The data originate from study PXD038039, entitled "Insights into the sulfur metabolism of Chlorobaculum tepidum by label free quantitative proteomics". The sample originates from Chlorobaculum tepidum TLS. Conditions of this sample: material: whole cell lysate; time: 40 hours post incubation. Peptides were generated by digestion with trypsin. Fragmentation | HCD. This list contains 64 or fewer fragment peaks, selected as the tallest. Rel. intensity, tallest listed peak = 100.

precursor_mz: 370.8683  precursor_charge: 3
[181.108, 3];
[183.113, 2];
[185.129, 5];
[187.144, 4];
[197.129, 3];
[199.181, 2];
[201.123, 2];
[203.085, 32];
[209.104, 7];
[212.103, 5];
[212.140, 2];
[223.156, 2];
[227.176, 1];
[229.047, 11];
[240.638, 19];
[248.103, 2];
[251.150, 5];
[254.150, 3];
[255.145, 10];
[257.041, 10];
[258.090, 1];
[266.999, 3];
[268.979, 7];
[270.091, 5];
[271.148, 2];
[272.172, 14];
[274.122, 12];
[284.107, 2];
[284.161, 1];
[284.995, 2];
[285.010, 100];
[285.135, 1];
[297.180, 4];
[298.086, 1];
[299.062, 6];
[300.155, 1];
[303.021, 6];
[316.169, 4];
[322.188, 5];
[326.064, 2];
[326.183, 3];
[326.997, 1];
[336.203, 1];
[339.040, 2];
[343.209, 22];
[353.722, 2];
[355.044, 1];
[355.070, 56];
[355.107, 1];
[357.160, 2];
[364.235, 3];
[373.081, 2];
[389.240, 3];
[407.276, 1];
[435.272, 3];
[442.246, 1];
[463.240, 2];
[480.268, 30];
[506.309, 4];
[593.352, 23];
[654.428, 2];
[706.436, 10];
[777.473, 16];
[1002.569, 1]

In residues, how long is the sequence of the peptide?
10 residues long.

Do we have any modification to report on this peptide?
No, nothing to report.

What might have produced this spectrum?
1) MAMALLHAPR (prob. 99%)

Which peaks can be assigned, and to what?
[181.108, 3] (n/a);
[183.113, 2] (n/a);
[185.129, 5] (n/a);
[187.144, 4] (n/a);
[197.129, 3] (n/a);
[199.181, 2] (n/a);
[201.123, 2] (n/a);
[203.085, 32] (b2);
[209.104, 7] (n/a);
[212.103, 5] (n/a);
[212.140, 2] (n/a);
[223.156, 2] (n/a);
[227.176, 1] (n/a);
[229.047, 11] (n/a);
[240.638, 19] (y4++);
[248.103, 2] (n/a);
[251.150, 5] (n/a);
[254.150, 3] (n/a);
[255.145, 10] (y2-NH3);
[257.041, 10] (n/a);
[258.090, 1] (n/a);
[266.999, 3] (n/a);
[268.979, 7] (n/a);
[270.091, 5] (n/a);
[271.148, 2] (n/a);
[272.172, 14] (y2);
[274.122, 12] (int AMA);
[284.107, 2] (n/a);
[284.161, 1] (n/a);
[284.995, 2] (n/a);
[285.010, 100] (n/a);
[285.135, 1] (n/a);
[297.180, 4] (y5++);
[298.086, 1] (n/a);
[299.062, 6] (n/a);
[300.155, 1] (n/a);
[303.021, 6] (n/a);
[316.169, 4] (int MAL);
[322.188, 5] (int LHA);
[326.064, 2] (n/a);
[326.183, 3] (y3-NH3);
[326.997, 1] (n/a);
[336.203, 1] (n/a);
[339.040, 2] (n/a);
[343.209, 22] (y3);
[353.722, 2] (y6++);
[355.044, 1] (n/a);
[355.070, 56] (n/a);
[355.107, 1] (n/a);
[357.160, 2] (n/a);
[364.235, 3] (int LLH);
[373.081, 2] (n/a);
[389.240, 3] (y7++);
[407.276, 1] (n/a);
[435.272, 3] (int ALLH);
[442.246, 1] (n/a);
[463.240, 2] (y4-NH3);
[480.268, 30] (y4);
[506.309, 4] (n/a);
[593.352, 23] (y5);
[654.428, 2] (n/a);
[706.436, 10] (y6);
[777.473, 16] (y7);
[1002.569, 1] (n/a)

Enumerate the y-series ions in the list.
y2, y3, y4, y5, y6 and y7.

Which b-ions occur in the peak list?
b2.

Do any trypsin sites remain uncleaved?
It has none.

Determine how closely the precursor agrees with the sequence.
Expected m/z 370.8685; deviation -0.6 ppm.